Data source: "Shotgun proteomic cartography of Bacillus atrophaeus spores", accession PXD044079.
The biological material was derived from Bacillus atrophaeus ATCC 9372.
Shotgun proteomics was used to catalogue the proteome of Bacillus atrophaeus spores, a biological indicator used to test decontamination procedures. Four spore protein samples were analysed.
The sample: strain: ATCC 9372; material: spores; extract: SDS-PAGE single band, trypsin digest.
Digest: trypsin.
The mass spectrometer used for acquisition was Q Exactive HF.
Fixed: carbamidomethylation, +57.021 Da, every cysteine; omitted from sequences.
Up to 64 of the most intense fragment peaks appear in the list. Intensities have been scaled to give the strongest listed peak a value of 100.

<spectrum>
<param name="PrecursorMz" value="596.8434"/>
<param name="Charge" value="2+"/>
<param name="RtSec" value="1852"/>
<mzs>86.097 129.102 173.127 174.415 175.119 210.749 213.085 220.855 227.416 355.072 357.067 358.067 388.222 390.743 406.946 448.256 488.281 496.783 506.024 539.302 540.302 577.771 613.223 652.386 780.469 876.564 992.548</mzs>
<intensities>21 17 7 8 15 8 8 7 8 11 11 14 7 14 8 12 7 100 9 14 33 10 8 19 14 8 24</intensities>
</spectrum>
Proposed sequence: ISPDKLNHIR (confidence 99%)
Mods: none
Chemical formula: C52H89N17O15
Calculated monoisotopic mass: 1191.6724 Da
Mass error: -0.1 ppm
Explained intensity: 63%
Bonds covered: 7 of 9
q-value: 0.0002
Taxon: Bacillus atrophaeus
Order not fixed by the main ion series: N7-I9
Marked peaks: y8++ = 496.78 | y9++ = 540.30 | y8 = 992.55 | Imm-L/I = 86.10 | y5 = 652.39 | y1 = 175.12 | y4 = 539.30 | y6++ = 390.74 | y7++ = 448.26 | internal-PD = 213.09 | a2 = 173.13